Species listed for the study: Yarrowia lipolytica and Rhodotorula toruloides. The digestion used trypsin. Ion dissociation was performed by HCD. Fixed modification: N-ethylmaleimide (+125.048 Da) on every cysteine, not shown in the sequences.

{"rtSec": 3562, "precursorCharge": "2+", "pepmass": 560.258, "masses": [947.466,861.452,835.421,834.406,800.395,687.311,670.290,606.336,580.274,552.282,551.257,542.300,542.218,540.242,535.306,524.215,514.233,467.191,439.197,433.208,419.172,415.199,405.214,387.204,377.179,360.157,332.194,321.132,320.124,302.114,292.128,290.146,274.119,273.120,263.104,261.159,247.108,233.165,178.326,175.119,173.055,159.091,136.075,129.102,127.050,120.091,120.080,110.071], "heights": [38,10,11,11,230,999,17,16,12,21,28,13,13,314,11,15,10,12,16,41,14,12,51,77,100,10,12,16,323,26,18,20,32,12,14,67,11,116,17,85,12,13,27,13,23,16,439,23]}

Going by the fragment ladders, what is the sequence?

The precursor's neutral mass is 1118.501 Da, given m/z 560.258 and charge 2+.

Beginning at water plus a proton (19.018), read the y ions from the C-terminus:
y1 175.119: +156.101 = R
y2 290.146: +115.027 = D
y3 377.179: +87.033 = S
y4 540.242: +163.063 = Y
y5 687.311: +147.069 = F
y6 800.395: +113.084 = L/I
y7 947.466: +147.071 = F
How far from the last y ion to MH+? 172.04 = maybe D + G; order not shown

From a start of one proton (1.007), the b ions read from the N-terminal end:
b2 173.055: +172.048 = maybe D + G; order not shown
b3 320.124: +147.069 = F
b4 433.208: +113.084 = L/I
b5 580.274: +147.066 = F

Together the steps give <172.048>FLFYSDR, with each open stretch written as its mass. L = Leu or Ile.

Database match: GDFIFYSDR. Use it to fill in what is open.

172.048 Da is GD, whose residues add up to 172.048.
The peptide's calculated mass is 1118.503 Da.

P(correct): 0.99
Fragment ions:
175.119,y1+
290.146,y2+
377.179,y3+
540.242,y4+
687.311,y5+
800.395,y6+
947.466,y7+
173.055,b2+
320.124,b3+
433.208,b4+
580.274,b5+
273.120,y2-NH3+
670.290,y5-NH3+
302.114,b3-H2O+
415.199,b4-H2O+
292.128,a3+
405.214,a4+
552.282,a5+
551.257,prec-H2O++
233.165,int FI-CO
261.159,int FI
263.104,int DF
120.080,immonium F
136.075,immonium Y